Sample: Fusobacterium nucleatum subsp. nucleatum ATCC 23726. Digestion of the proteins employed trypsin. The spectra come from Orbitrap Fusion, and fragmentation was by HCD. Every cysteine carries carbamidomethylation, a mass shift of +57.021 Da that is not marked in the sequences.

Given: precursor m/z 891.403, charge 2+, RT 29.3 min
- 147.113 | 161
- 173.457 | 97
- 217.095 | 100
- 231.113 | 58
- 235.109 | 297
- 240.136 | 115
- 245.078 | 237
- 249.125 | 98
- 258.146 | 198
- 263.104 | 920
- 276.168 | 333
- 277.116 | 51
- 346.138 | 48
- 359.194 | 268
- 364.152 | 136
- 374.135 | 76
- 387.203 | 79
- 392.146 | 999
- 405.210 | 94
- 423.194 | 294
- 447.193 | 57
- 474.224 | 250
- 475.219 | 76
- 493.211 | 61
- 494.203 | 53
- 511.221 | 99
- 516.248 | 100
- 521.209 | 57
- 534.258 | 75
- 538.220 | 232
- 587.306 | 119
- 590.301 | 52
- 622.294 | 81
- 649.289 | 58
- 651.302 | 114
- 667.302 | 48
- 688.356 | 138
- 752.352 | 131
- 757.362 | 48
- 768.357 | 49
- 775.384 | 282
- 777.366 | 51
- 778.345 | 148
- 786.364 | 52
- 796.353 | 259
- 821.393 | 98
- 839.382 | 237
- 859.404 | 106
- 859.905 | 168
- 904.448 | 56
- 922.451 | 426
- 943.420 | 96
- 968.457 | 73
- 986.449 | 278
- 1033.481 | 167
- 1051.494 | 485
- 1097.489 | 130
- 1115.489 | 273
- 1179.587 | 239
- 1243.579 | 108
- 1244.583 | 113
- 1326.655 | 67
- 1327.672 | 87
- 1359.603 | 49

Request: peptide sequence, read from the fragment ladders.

The uncharged mass of the precursor at m/z 891.403 (2+) is 1780.791 Da.

y fragments, read from the C-terminus, starting with one water and one proton (19.018):
y1 147.113: +128.095 = K
y3 423.194: +276.081 = a gap consistent with E + M(+15.99)
y4 538.220: +115.026 = D
y5 651.302: +113.082 = L/I
y6 752.352: +101.050 = T
y7 839.382: +87.030 = S
y8 986.449: +147.067 = F
y9 1115.489: +129.040 = E
y10 1243.579: +128.090 = K
Subtracting the last y ion from MH+: 538.22 = a stretch of undetermined residues

Starting from a proton (1.007), the b series reads from the N-terminus:
b2 263.104: +262.097 = a gap consistent with D + F, or M + M
b3 392.146: +129.042 = E
b5 667.302: +275.156 = a gap consistent with F + K
b6 796.353: +129.051 = E
b7 943.420: +147.067 = F
b ion 1244.583: +301.163 = a stretch of undetermined residues
b ion 1359.603: +115.020 = D
Going from the last b ion to the whole peptide (MH+ minus water): 404.19 = a stretch of undetermined residues

Given the precursor mass, the b ion at 392.146 and the y ion at 1243.579 break bonds that are 147.08 apart: F

Reading, N- to C-terminus: [gap 262.097]EFKEFSTLD[gap 276.081]K (unresolved stretches are given as masses). Each L may be isoleucine.

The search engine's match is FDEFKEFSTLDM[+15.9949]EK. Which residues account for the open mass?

FD accounts for the 262.097 gap (calc. 262.095).
M[+15.9949]E accounts for the 276.081 gap (calc. 276.078).
Peptide mass: 1780.787 Da (calculated).

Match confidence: 99%
Ions assigned:
ion	m/z
y1	147.113
a2	235.109
int(DE)	245.078
y2-H2O	258.146
b2	263.104
y3-CH4SO	359.194
a3	364.152
b3-H2O	374.135
b3	392.146
y3	423.194
y4-CH4SO	474.224
b4-H2O	521.209
int(EFKE)	534.258
y4	538.220
y5-CH4SO	587.306
y10-CH4SO++	590.301
y10++	622.294
y5	651.302
b5	667.302
y6-CH4SO	688.356
y6	752.352
a6	768.357
y7-CH4SO	775.384
b6-H2O	778.345
b6	796.353
y7	839.382
prec-CH4SO++	859.404
prec-CH4SO++ 13C	859.905
y8-CH4SO	922.451
b7	943.420
y8	986.449
y9-CH4SO	1051.494
y9-H2O	1097.489
y9	1115.489
y10-CH4SO	1179.587
y10	1243.579
b10	1244.583
y11-CH4SO	1326.655
b11	1359.603